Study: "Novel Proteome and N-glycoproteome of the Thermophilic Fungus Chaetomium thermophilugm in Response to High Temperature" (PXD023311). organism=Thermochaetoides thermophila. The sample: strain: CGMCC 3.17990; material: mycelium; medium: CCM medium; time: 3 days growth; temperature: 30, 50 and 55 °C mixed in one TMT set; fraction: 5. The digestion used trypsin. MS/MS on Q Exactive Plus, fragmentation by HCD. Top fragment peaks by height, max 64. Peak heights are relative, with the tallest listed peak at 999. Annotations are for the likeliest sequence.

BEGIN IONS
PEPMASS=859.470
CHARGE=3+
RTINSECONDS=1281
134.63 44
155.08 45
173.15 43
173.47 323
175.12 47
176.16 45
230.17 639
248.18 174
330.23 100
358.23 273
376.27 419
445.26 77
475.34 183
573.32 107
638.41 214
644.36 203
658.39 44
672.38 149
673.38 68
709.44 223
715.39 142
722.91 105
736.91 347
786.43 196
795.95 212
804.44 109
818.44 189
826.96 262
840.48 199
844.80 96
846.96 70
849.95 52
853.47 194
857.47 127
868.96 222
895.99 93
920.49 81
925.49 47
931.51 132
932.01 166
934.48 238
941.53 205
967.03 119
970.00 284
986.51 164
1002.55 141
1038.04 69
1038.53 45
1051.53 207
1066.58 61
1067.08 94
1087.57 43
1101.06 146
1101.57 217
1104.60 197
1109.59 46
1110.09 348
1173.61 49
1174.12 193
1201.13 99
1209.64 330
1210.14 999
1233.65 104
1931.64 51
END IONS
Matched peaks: 376.27 y1, 475.34 y2, 638.41 y3, 709.44 y4, 840.48 y5, 941.53 y6, 1104.60 y7, 1233.65 y8, 795.95 y9 2+, 895.99 y11 2+, 931.51 y12 2+, 967.03 y13 2+, 1002.55 y14 2+, 1066.58 y15 2+, 1110.09 y16 2+, 358.23 b1, 445.26 b2, 573.32 b3, 644.36 b4, 715.39 b5, 786.43 b6, 857.47 b7, 986.51 b8, 672.38 b9 2+, 736.91 b10 2+, 818.44 b11 2+, 868.96 b12 2+, 934.48 b13 2+, 970.00 b14 2+, 1051.53 b15 2+, 1101.06 b16 2+, 1087.57 y7-NH3, 1101.57 y16-NH3 2+, 925.49 b13-H2O 2+, 330.23 a1, 853.47 p-H2O 3+, 230.17 intact tag, 932.01 y12 2+ M+1, 1067.08 y15 2+ M+1
Proposed sequence: (tmt)-QSQAAAAEK(tmt)EYTMAYVK(tmt) - 0.99
Backbone bonds with an ion: 16 of 16
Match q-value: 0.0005
Protein match: Uncharacterized protein (CTHT_0025970, G0S697)
Organism: Chaetomium thermophilum
Observed mass: 2575.388 Da
Residues whose order the peaks leave open: none